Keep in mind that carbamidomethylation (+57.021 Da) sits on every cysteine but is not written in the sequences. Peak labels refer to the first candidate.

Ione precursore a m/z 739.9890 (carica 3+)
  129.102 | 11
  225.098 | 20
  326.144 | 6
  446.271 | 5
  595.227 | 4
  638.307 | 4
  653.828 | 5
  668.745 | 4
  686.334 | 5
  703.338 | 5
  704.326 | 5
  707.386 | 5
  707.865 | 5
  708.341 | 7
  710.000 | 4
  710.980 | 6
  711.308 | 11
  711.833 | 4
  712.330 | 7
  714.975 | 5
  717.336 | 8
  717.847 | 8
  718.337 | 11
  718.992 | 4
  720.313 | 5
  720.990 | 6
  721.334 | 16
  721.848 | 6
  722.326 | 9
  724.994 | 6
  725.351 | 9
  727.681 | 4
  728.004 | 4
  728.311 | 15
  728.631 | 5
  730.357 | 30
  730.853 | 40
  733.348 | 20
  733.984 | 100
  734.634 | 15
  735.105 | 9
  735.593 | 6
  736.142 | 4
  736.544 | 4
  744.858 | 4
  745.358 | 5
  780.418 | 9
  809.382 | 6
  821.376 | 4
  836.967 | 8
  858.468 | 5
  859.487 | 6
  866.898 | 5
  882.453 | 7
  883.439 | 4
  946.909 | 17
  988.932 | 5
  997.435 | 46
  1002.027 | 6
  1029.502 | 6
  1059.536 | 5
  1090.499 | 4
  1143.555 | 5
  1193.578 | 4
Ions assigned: b2 at 225.098, b3 at 326.144, y4 at 446.271, b10(2+) at 595.227, b11(2+) at 668.745, y17(3+) at 710.980, y17(3+)+i at 711.308, parent-H2O(3+) at 733.984, y12(2+) at 744.858, y12(2+)+i at 745.358, y13(2+) at 809.382, y14(2+) at 866.898, y7 at 882.453, y15(2+) at 946.909, y16-NH3(2+) at 988.932, y16(2+) at 997.435, y8 at 1029.502, y9 at 1143.555
Peptide call: SHTCDECGKNFCYISALR (almost certain)
Modified residues: only the fixed ones
Theoretical neutral mass: 2216.9401 Da
Precursor mass error: +2.3 ppm
Observed mass: 2216.945 Da
Order taken from the database: C7-K9, C12-I14, S15-R18

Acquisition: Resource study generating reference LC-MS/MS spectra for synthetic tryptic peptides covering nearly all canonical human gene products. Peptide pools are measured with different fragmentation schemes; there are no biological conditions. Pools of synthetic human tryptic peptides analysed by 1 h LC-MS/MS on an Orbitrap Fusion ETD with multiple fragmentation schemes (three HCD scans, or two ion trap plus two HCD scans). The sample: run type: standard. The method of fragmentation was HCD. No biological sample was used; the peptides were synthesised.